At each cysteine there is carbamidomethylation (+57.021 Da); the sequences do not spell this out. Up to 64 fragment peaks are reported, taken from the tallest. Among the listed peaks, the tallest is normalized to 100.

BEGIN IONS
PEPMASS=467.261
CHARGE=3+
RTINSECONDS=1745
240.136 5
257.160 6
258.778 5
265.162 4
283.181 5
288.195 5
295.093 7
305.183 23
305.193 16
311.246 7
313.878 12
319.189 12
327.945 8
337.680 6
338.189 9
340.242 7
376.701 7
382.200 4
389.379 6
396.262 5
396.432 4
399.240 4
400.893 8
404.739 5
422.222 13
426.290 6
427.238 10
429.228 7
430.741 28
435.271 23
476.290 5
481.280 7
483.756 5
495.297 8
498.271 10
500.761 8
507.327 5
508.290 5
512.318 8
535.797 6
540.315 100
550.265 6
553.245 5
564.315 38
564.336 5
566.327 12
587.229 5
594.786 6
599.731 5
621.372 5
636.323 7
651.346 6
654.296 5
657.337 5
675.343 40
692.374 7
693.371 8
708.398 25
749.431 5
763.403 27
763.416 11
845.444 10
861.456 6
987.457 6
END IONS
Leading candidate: SGGKPLPAQEFLR 99%
Calculated monoisotopic mass: 1398.7619 Da
Intensity explained: 48%
Cleavages seen: 7 of 12
Organism: Brucella abortus
Measured neutral mass: 1398.761 Da
Residues the ladder does not order: S1-K4, F11-R13
Peak annotations:
b(7) 2+ 319.19
y(5)-H2O 2+ 337.68
int. GKPL 396.26
y(7)-NH3 2+ 422.22
b(5) 427.24
y(7) 2+ 430.74
y(3) 435.27
a(6) 512.32
y(9) 2+ 535.80
b(6) 540.32
y(4) 564.32
y(5)-NH3 675.34
y(5) 692.37
b(8) 708.40
y(6) 763.42

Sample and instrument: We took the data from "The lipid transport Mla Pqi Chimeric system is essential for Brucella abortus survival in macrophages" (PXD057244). Material from Brucella abortus was analysed. Experimental condition: material: cell lysate; extract: Strep-tag affinity pull-down of MpcA (MagStrep XT beads). Cleaved with trypsin. Data acquired on timsTOF Pro.